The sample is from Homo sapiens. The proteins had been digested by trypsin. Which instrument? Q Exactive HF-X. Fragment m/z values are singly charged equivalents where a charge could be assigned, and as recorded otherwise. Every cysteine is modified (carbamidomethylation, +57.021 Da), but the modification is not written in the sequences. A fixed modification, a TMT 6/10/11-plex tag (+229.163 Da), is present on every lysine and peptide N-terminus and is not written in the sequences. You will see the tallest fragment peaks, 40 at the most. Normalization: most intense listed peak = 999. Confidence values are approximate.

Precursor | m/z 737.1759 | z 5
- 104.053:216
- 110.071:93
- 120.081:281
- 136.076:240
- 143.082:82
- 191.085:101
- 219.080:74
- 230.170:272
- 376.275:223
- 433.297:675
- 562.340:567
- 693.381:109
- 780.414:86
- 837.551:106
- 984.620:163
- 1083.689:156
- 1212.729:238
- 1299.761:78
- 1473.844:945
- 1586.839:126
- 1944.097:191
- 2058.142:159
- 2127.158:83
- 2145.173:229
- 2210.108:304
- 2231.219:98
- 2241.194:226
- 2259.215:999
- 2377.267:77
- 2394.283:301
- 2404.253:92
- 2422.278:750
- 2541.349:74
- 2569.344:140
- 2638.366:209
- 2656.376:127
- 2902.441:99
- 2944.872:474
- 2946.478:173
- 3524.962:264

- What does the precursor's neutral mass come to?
  It comes to 3680.843 Da, via (m/z − 1.00728) × 5.

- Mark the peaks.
  - 376.275: y1 +K
- 433.297: y2 +G
- 562.340: y3 +E
- 693.381: y4 +M
- 780.414: y5 +S
- 837.551: b5
- 984.620: b6 +F
- 1083.689: b7 +V
- 1212.729: b8 +E
- 1299.761: b9 +S
- 1586.839: b12 +GDD
- 1944.097: b13 +K
- 2058.142: b14 +N
- 2145.173: b15 +S
- 2259.215: b16 +N
- 2422.278: b17 +Y
- 2569.344: b18 +F
- 2656.376: b19 +S
- 2902.441: b21 +MD
- 2127.158: b15-H2O
- 2241.194: b16-H2O
- 2404.253: b17-H2O
- 2638.366: b19-H2O
- 2231.219: a16
- 2394.283: a17
- 2541.349: a18
- 191.085: int(SM-CO)
- 219.080: int(SM)
- 104.053: imm. M
- 120.081: imm. F
- 136.076: imm. Y
- 230.170: tag ion

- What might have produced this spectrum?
  RPIIQFVESGDDKNSNYFSMDSMEGK (0.99)

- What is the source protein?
  Tripartite motif-containing protein 29 (TRIM29, Q14134), residues 77 to 102.

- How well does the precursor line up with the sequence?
  Expected m/z 737.1757; deviation +0.2 ppm.

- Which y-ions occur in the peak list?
  y1, y2, y3, y4 and y5.